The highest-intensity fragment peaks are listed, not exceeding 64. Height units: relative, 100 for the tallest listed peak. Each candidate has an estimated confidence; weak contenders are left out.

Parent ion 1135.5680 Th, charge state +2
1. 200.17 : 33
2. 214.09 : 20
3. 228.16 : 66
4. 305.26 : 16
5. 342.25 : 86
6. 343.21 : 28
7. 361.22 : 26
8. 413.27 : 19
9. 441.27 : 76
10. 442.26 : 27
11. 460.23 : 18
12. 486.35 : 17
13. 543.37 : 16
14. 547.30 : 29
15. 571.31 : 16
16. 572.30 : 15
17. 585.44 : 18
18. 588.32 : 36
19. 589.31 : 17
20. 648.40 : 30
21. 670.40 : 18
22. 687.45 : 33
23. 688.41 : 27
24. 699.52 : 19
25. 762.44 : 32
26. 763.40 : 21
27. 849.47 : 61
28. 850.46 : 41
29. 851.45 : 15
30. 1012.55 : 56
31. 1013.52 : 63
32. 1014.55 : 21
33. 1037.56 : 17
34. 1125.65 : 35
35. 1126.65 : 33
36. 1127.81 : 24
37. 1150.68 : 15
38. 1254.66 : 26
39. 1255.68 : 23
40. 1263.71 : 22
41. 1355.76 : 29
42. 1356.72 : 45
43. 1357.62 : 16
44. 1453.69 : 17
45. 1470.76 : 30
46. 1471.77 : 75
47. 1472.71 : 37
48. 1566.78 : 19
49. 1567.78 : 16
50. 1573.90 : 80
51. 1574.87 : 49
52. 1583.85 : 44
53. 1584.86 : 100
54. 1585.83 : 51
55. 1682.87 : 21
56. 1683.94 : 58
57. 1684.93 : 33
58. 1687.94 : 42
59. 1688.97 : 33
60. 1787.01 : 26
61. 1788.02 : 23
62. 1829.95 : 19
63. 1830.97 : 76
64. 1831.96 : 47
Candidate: NINVFVLDTEIYSNTGGQASK 99%
Modified residues: none
Monoisotopic mass: 2269.1226 Da
Precursor mass error: -0.5 ppm
Explained intensity: 44%
Bonds covered: 15 of 20
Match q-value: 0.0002
Neutral mass: 2269.121 Da
Residues the ladder does not order: N1-I2, G16-Q18, A19-K21
Ions assigned:
y3	305.26
y6	547.30
y7	648.40
y8	762.44
y9	849.47
y10	1012.55
y11	1125.65
y12	1254.66
y13	1355.76
y14	1470.76
y15	1583.85
y16	1682.87
y17	1829.95
b2	228.16
b3	342.25
b4	441.27
b5	588.32
b6	687.45
y14-NH3	1453.69
y15-NH3	1566.78
b5-NH3	571.31
b6-NH3	670.40
a2	200.17
a4	413.27
b4+i	442.26
b5+i	589.31
y9+i	850.46
y12+i	1255.68
y15-NH3+i	1567.78

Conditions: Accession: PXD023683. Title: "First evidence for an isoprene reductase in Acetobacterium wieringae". Sample details: organism: enrichment culture (Acetobacterium wieringae and Comamonas sp.); material: cells; medium: H2/bicarbonate minimal medium; treatment: no isoprene; time: 10 days. The digesting enzyme was trypsin. Mass spectrometer: Orbitrap Fusion Lumos. Fragmentation method: HCD. Expect fragment mass errors of up to 0.5 m/z.